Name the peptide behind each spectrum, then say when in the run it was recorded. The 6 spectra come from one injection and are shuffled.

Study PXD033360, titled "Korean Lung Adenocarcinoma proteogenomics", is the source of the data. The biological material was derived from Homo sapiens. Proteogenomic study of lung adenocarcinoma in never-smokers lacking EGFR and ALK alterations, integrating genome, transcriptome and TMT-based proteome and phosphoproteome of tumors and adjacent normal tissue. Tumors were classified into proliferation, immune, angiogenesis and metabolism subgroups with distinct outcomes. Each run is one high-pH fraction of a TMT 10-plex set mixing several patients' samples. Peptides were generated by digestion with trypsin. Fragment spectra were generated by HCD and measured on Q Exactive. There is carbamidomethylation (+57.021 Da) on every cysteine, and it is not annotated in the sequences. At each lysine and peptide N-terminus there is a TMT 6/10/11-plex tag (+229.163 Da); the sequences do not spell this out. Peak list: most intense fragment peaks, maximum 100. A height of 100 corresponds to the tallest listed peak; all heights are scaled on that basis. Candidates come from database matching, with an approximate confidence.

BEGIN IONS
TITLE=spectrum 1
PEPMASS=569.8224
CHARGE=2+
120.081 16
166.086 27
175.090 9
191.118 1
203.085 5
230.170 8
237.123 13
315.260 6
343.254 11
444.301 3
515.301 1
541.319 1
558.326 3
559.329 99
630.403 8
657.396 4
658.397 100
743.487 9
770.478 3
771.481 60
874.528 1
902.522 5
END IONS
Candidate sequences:
1) ITDVIMAF, 0.99
Identified fragments: 120.081 [imm(F)] | 166.086 [y1] | 175.090 [int. MA-CO] | 203.085 [int. MA] | 230.170 [cleaved tag] | 237.123 [y2] | 315.260 [a1] | 343.254 [b1] | 444.301 [b2] | 541.319 [b3-H2O] | 559.329 [b3] | 630.403 [a4] | 658.397 [b4] | 743.487 [a5] | 771.481 [b5] | 874.528 [a6] | 902.522 [b6]
Recorded at 181.4 min

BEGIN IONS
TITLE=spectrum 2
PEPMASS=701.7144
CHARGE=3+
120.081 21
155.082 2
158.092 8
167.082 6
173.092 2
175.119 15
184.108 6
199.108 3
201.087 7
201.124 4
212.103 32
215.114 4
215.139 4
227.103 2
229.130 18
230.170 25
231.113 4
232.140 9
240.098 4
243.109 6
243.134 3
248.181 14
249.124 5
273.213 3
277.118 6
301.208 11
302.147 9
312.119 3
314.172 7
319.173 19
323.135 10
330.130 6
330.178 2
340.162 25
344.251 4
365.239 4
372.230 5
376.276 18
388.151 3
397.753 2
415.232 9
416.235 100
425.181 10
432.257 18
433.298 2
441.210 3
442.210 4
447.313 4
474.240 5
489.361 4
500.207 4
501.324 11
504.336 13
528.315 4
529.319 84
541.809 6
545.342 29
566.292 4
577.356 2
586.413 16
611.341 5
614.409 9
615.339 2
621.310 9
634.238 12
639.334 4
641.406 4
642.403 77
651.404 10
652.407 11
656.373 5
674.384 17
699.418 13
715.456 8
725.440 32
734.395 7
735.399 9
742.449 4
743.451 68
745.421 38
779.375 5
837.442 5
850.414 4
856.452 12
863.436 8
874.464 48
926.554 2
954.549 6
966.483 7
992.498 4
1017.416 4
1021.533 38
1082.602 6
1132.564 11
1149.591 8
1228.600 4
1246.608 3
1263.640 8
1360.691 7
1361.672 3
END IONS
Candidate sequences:
1) ADIITPNQFEAELLSGR, 0.99
Identified fragments: 120.081 [imm(F)] | 158.092 [y1-NH3] | 173.092 [int. EA-CO] | 175.119 [y1] | 184.108 [int. PN-CO] | 199.108 [int. TP] | 201.087 [int. EA] | 201.124 [int. LS] | 212.103 [int. PN] | 215.114 [y2-NH3] | 215.139 [int. IT] | 230.170 [cleaved tag] | 232.140 [y2] | 243.109 [int. NQ] | 243.134 [int. EL] | 249.124 [int. FE-CO] | 273.213 [a1] | 277.118 [int. FE] | 301.208 [b1] | 302.147 [y3-NH3] | 312.119 [int. EAE-H2O] | 314.172 [int. AEL] | 319.173 [y3] | 330.130 [int. EAE] | 340.162 [int. PNQ] | 415.232 [y4-NH3] | 416.235 [b2] | 432.257 [y4] | 441.210 [int. TPNQ] | 501.324 [a3] | 528.315 [y5-NH3] | 529.319 [b3] | 545.342 [y5] | 566.292 [y10-H2O++] | 614.409 [a4] | 642.403 [b4] | 656.373 [y6-H2O] | 674.384 [y6] | 715.456 [a5] | 725.440 [b5-H2O] | 743.451 [b5] | 745.421 [y7] | 856.452 [y8-H2O] | 874.464 [y8] | 926.554 [a7] | 954.549 [b7] | 1021.533 [y9] | 1082.602 [b8] | 1132.564 [y10-NH3] | 1149.591 [y10] | 1246.608 [y11-NH3] | 1263.640 [y11] | 1360.691 [y12]
Recorded at 172.7 min

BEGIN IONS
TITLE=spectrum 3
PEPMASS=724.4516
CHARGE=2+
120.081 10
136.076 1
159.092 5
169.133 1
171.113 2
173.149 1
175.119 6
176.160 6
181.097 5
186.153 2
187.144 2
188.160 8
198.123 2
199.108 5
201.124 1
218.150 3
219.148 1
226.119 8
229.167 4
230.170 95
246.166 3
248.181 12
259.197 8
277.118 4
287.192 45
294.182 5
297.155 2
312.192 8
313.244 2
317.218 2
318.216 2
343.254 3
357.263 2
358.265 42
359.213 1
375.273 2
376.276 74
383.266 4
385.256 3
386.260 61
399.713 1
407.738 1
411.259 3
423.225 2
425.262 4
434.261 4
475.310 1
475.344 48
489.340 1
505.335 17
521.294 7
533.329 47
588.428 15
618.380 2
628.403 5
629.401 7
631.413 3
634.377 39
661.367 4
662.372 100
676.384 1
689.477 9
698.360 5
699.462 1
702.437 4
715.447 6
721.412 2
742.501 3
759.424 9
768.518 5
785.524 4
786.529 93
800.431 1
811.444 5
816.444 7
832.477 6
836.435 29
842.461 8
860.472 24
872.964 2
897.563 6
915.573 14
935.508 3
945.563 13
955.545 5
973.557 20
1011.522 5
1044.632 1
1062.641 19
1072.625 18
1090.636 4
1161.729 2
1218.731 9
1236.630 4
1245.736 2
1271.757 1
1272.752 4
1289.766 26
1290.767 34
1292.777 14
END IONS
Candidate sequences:
1) GVFEPTIVK, 0.99
Identified fragments: 120.081 [imm(F)] | 171.113 [int. PT-CO] | 181.097 [int. PT-H2O] | 199.108 [int. PT] | 230.170 [cleaved tag] | 259.197 [a1] | 277.118 [int. FE] | 287.192 [b1] | 294.182 [int. PTI-H2O] | 312.192 [int. PTI] | 358.265 [a2] | 376.276 [y1] | 385.256 [y5-NH3++] | 386.260 [b2] | 411.259 [int. PTIV] | 475.344 [y2] | 505.335 [a3] | 533.329 [b3] | 588.428 [y3] | 634.377 [a4] | 662.372 [b4] | 689.477 [y4] | 715.447 [precursor-H2O++] | 759.424 [b5] | 768.518 [y5-H2O] | 786.529 [y5] | 832.477 [a6] | 842.461 [b6-H2O] | 860.472 [b6] | 897.563 [y6-H2O] | 915.573 [y6] | 945.563 [a7] | 955.545 [b7-H2O] | 973.557 [b7] | 1044.632 [y7-H2O] | 1062.641 [y7] | 1072.625 [b8]
Recorded at 148.8 min

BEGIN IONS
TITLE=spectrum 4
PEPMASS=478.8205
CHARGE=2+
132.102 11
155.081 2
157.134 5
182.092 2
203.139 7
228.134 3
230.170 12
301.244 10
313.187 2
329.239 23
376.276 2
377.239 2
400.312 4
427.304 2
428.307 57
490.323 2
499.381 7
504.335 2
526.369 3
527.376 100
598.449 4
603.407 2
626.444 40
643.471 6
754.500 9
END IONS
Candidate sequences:
1) VVVVQAI, 0.99
Identified fragments: 132.102 [y1] | 203.139 [y2] | 228.134 [int. VQ] | 230.170 [cleaved tag] | 301.244 [a1] | 313.187 [y3-H2O] | 329.239 [b1] | 400.312 [a2] | 428.307 [b2] | 499.381 [a3] | 527.376 [b3] | 598.449 [a4] | 626.444 [b4] | 754.500 [b5]
Recorded at 161.7 min

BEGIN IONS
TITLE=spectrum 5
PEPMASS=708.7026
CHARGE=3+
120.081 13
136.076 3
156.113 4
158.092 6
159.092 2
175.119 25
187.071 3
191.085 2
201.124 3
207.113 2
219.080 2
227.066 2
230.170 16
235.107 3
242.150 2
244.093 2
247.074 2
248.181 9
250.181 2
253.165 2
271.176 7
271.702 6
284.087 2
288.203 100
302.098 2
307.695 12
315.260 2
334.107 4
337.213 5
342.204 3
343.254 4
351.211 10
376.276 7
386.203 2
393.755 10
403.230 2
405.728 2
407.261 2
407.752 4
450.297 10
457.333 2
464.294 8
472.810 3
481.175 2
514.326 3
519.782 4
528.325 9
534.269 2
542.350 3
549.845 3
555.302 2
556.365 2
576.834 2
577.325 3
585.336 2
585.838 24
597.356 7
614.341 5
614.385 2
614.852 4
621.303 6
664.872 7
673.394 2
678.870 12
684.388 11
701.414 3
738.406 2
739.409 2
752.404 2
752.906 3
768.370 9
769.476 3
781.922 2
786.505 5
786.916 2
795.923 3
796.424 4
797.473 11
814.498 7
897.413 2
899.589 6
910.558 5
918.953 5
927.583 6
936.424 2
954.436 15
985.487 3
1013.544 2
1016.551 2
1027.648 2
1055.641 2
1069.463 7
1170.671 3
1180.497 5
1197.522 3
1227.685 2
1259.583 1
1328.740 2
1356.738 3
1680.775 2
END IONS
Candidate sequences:
1) IRDSLLQDGEFSMDLR, 0.99
Identified fragments: 120.081 [imm(F)] | 158.092 [y1-NH3] | 175.119 [y1] | 187.071 [int. GE] | 191.085 [int. SM-CO] | 201.124 [int. SL] | 207.113 [int. FS-CO] | 219.080 [int. SM] | 230.170 [cleaved tag] | 235.107 [int. FS] | 242.150 [int. LQ] | 244.093 [int. QD] | 247.074 [int. MD] | 250.181 [b2++] | 271.176 [y2-NH3] | 284.087 [int. DGE-H2O] | 288.203 [y2] | 302.098 [int. DGE] | 307.695 [b3++] | 315.260 [a1] | 334.107 [int. SMD] | 342.204 [b4-H2O++] | 343.254 [b1] | 351.211 [b4++] | 386.203 [y3-NH3] | 403.230 [y3] | 407.752 [b5++] | 464.294 [b6++] | 481.175 [int. FSMD] | 528.325 [b7++] | 534.269 [y4] | 576.834 [b8-H2O++] | 577.325 [b8-NH3++] | 585.838 [b8++] | 597.356 [b3-NH3] | 614.385 [b3] | 621.303 [y5] | 678.870 [b10++] | 684.388 [b4-NH3] | 701.414 [b4] | 752.404 [b11++] | 752.906 [b11++ M+1] | 768.370 [y6] | 786.505 [a5] | 786.916 [b12-H2O++] | 795.923 [b12++] | 796.424 [b12++ M+1] | 797.473 [b5-NH3] | 814.498 [b5] | 897.413 [y7] | 899.589 [a6] | 910.558 [b6-NH3] | 918.953 [b14++] | 927.583 [b6] | 936.424 [y8-H2O] | 954.436 [y8] | 1027.648 [a7] | 1055.641 [b7] | 1069.463 [y9] | 1170.671 [b8] | 1180.497 [y10-NH3] | 1197.522 [y10] | 1227.685 [b9] | 1328.740 [a10] | 1356.738 [b10]
Recorded at 157.5 min

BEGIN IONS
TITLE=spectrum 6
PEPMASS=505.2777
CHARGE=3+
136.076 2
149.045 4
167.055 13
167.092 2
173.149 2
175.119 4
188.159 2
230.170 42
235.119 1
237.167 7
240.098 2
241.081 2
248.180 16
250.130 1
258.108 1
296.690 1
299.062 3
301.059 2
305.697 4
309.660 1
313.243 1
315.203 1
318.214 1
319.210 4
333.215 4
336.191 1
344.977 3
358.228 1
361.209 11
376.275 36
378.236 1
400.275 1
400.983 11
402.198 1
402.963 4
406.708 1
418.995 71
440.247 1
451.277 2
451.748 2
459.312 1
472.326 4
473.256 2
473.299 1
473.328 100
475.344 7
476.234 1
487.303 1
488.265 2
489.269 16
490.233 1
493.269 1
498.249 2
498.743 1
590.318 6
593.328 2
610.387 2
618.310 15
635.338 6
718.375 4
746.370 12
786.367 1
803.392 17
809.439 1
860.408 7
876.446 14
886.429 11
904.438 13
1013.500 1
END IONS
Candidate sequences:
1) MQEQGTHPK, 0.99
Identified fragments: 230.170 [cleaved tag] | 235.119 [int. HP] | 237.167 [y2++] | 240.098 [int. QE-H2O] | 258.108 [int. QE] | 305.697 [y3++] | 333.215 [a1] | 361.209 [b1] | 376.275 [y1] | 440.247 [y6-NH3++] | 473.328 [y2] | 489.269 [b2] | 590.318 [a3] | 610.387 [y3] | 618.310 [b3] | 718.375 [a4] | 746.370 [b4] | 786.367 [b5-NH3] | 803.392 [b5] | 876.446 [a6] | 886.429 [b6-H2O] | 904.438 [b6]
Recorded at 78.5 min